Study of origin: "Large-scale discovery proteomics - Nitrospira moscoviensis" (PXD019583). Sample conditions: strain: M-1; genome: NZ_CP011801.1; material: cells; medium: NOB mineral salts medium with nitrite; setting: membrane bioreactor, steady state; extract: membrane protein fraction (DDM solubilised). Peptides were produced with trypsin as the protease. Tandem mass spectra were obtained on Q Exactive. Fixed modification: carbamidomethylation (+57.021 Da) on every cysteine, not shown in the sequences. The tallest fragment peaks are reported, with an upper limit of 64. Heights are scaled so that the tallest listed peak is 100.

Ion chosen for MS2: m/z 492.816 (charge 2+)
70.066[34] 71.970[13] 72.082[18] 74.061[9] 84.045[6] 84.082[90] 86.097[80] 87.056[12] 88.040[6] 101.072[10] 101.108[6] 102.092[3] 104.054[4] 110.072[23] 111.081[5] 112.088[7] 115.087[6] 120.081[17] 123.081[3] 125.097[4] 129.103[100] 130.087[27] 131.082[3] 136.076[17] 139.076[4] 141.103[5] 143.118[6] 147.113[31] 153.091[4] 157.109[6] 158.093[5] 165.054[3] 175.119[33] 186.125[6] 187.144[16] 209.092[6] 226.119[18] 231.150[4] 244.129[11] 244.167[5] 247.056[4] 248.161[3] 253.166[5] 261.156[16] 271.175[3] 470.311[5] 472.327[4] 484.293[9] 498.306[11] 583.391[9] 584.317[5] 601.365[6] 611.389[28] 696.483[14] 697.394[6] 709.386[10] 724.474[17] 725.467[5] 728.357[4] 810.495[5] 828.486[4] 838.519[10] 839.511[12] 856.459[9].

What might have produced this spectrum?
IREVLLNK, 0.98

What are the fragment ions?
y1-H2O 129.103 | imm(K-NH3) 84.082 | imm(L/I) 86.097 | y1 147.113 | b5 611.389 | y1-NH3 130.087 | imm(V) 72.082 | b6 724.474 | y2 261.156 | a6 696.483 | imm(N) 87.056 | y2-NH3 244.129 | b4 498.306 | b7 838.519 | a5 583.391 | imm(R-NH3) 112.088 | imm(E-H2O) 84.045 | imm(K) 101.108 | b2-NH3 253.166 | y4++ 244.167 | a4 470.311